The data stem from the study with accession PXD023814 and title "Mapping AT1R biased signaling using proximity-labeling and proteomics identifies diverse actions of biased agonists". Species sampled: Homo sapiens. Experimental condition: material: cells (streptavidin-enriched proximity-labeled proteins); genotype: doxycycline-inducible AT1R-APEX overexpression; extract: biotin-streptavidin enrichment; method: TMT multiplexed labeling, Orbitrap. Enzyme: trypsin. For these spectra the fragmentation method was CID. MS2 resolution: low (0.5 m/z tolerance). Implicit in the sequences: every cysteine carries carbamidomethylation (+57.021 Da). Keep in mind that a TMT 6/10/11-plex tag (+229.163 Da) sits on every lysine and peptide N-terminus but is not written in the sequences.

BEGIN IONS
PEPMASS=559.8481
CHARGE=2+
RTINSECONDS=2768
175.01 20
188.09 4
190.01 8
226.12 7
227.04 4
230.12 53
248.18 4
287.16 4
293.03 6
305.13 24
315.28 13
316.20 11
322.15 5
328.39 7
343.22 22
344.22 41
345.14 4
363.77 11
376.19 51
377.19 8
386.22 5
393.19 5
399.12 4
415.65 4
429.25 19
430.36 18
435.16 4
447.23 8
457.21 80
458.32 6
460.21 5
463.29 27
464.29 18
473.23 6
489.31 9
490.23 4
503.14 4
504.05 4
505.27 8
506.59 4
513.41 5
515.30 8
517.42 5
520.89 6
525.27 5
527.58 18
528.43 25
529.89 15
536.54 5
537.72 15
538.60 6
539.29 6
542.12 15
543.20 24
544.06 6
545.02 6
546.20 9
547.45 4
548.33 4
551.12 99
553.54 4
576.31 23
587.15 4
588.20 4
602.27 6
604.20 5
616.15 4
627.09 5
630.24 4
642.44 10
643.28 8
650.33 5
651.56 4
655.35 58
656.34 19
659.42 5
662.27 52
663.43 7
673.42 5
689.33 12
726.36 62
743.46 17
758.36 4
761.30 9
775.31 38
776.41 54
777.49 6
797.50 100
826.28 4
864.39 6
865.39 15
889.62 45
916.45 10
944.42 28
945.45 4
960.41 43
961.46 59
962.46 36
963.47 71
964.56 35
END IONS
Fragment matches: 175.01: y1 +R; 322.15: y2 +F; 393.19: y3 +A; 662.27: y6 +VVA; 775.31: y7 +L; 344.22: b1 +N; 457.21: b2 +L; 655.35: b4 +VV; 726.36: b5 +A; 797.50: b6 +A; 944.42: b7 +F; 305.13: y2-17; 546.20: y5-17; 758.36: y7-17; 539.29: b3-17; 429.25: a2; 916.45: a7; 551.12: parent-18^2; 458.32: b2+i; 656.34: b4+i; 663.43: y6+i; 945.45: b7+i
Candidates:
1. NLVVAAFR: 0.99
Molecular formula: C49[13C]4H88N13[15N]O12
Theoretical neutral mass: 1117.6811 Da
Precursor mass error: +0.5 ppm
Share of listed intensity explained: 40%
Protein match: Neutral amino acid transporter A (SLC1A4, P43007)
Protein positions: 182-189
Organism: Homo sapiens
Neutral mass: 1117.682 Da
Specificity: one end was not made by the enzyme
Order taken from the database: none